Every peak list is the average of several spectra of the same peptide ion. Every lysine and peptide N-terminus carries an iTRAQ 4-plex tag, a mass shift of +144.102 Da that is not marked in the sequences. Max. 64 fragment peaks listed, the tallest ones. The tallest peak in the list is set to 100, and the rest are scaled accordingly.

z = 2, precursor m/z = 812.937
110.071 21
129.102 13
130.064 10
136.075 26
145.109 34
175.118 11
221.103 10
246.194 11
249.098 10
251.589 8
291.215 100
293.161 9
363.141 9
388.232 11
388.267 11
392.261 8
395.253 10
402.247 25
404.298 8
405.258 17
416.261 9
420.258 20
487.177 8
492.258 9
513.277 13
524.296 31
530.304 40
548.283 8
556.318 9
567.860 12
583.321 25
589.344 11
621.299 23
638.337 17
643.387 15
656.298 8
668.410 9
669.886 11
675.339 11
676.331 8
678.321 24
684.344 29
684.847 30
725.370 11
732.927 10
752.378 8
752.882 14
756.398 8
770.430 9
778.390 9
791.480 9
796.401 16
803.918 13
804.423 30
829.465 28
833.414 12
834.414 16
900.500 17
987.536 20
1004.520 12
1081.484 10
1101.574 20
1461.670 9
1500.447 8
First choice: LHENSAWINQLR - 0.99
Share of listed intensity explained: 42% | Residues the ladder does not order: Q10-L11
Labelled peaks:
m/z 110.071: immonium H
m/z 145.109: whole tag
m/z 175.118: y1
m/z 395.253: b2
m/z 416.261: y3
m/z 513.277: y4-NH3
m/z 524.296: b3
m/z 530.304: y4
m/z 548.283: b8(2+)
m/z 638.337: b4
m/z 643.387: y5
m/z 675.339: y11-H2O(2+)
m/z 684.344: y11(2+)
m/z 684.847: y11(2+) M+1
m/z 725.370: b5
m/z 778.390: b6-H2O
m/z 796.401: b6
m/z 804.423: parent-NH3(2+)
m/z 829.465: y6
m/z 900.500: y7
m/z 987.536: y8
m/z 1101.574: y9

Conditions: Sample organism: Plasmodium falciparum. Fragmentation was carried out by HCD.